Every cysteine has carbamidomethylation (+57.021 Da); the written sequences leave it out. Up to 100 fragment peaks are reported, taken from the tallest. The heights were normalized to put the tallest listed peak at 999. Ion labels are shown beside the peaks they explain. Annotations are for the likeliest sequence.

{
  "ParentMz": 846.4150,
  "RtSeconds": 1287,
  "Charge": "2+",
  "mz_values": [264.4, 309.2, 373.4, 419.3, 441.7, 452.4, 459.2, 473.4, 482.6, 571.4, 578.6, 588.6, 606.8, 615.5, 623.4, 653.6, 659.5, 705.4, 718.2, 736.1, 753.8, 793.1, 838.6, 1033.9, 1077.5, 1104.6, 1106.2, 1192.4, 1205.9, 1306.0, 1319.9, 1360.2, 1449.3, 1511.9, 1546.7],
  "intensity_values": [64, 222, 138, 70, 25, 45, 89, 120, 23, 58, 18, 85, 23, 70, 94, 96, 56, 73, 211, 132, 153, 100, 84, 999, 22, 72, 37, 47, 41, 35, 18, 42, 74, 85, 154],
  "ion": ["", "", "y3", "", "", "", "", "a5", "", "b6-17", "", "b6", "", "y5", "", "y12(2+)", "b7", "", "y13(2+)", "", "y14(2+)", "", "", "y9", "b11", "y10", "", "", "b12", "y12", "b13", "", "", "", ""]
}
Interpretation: SVAENSAPSAYKNPEK
Match confidence: very strong
Modified residues: none; Theoretical neutral mass: 1690.8162 Da; Precursor mass error: -0.5 ppm; Explained intensity: 59%; Backbone bonds with an ion: 8 of 15; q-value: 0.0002

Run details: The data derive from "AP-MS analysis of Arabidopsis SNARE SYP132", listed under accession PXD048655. The sample was obtained from Arabidopsis thaliana. Sample conditions: material: plasma membrane fraction, GFP-trap co-immunoprecipitate. Cleaved with trypsin. Fragmentation by CID; spectra measured on LTQ Orbitrap Elite. MS2 resolution: low (0.5 m/z tolerance).